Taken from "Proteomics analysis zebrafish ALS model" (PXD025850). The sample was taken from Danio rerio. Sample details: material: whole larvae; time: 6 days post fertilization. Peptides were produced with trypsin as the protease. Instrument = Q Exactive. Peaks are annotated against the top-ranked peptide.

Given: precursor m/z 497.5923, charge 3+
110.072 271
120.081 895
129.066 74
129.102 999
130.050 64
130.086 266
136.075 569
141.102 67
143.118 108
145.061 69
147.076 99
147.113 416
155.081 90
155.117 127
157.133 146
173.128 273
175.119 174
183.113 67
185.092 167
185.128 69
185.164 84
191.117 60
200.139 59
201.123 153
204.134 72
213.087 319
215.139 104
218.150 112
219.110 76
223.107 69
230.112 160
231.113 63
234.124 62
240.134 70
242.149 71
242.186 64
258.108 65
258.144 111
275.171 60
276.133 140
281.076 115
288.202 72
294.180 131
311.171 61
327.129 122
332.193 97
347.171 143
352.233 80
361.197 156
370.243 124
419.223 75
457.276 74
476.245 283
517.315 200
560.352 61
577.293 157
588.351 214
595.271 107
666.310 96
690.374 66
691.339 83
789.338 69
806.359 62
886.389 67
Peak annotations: 147.113 (y(1)), 275.171 (y(2)), 332.193 (y(3)), 419.223 (y(4)), 476.245 (y(5)), 577.293 (y(6)), 691.339 (y(7)), 806.359 (y(8)), 242.186 (b(2)), 370.243 (b(3)), 517.315 (b(4)), 588.351 (b(5)), 129.102 (y(1)-H2O), 130.086 (y(1)-NH3), 258.144 (y(2)-NH3), 230.112 (y(5)-NH3 2+), 789.338 (y(8)-NH3), 886.389 (y(9)-NH3), 352.233 (b(3)-H2O), 560.352 (a(5)), 327.129 (int(PDN)), 347.171 (int(QFA)), 120.081 (F immonium)
ID: KIQFAPDNTGSGQK
Assignment confidence: 99%
Lower-ranked matches: n/a
Monoisotopic mass: 1489.7525 Da
Share of listed intensity explained: 50%
Backbone bonds with an ion: 12 of 13
Organism: Danio rerio
Measured neutral mass: 1489.755 Da